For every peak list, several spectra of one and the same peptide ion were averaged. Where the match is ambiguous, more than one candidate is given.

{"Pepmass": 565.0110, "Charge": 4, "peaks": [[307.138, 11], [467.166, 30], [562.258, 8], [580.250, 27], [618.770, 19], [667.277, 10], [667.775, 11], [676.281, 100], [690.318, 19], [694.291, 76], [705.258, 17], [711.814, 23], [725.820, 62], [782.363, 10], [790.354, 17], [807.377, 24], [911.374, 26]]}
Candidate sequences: {"KDEGTGDHAPLDDVLNIC[+57.0215]C[+57.0215]K": "90%"}
Modifications: carbamidomethylation on C18 and carbamidomethylation on C19; Molecular formula: C92H149N27O35S2; Explained intensity: 86%; Order not shown by the fragments: K1-A9, P10-D12, C19-K20
Labelled peaks: 676.281 is b(13)(2+), 694.291 is y(5), 725.820 is b(14)(2+), 467.166 is y(3), 580.250 is y(4), 911.374 is b(9), 807.377 is y(6), 618.770 is b(12)(2+), 790.354 is y(6)-NH3, 667.775 is b(13)-NH3(2+), 307.138 is y(2), 667.277 is b(13)-H2O(2+), 782.363 is b(15)(2+)

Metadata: The sample derives from Zea mays. Fragmentation used: CID.